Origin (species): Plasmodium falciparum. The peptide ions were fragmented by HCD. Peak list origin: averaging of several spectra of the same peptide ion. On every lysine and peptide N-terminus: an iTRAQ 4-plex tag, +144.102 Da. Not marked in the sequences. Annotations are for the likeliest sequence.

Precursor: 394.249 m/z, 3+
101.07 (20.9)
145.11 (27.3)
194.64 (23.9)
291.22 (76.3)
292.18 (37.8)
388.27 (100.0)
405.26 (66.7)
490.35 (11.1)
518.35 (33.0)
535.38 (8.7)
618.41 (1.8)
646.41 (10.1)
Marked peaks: 101.07 (Q immonium), 145.11 (intact tag), 194.64 (y(2)++), 291.22 (y(1)+), 292.18 (b(1)+), 388.27 (y(2)+), 405.26 (b(2)+), 490.35 (a(3)+), 518.35 (b(3)+), 618.41 (a(4)+), 646.41 (b(4)+)
Best match: FLIQFPK, probability 0.99
Chemical formula: C54[13C]6H93N11[15N]2O11 | Calculated mass: 1179.7260 Da | Share of listed intensity explained: 98% | Residues whose order the peaks leave open: none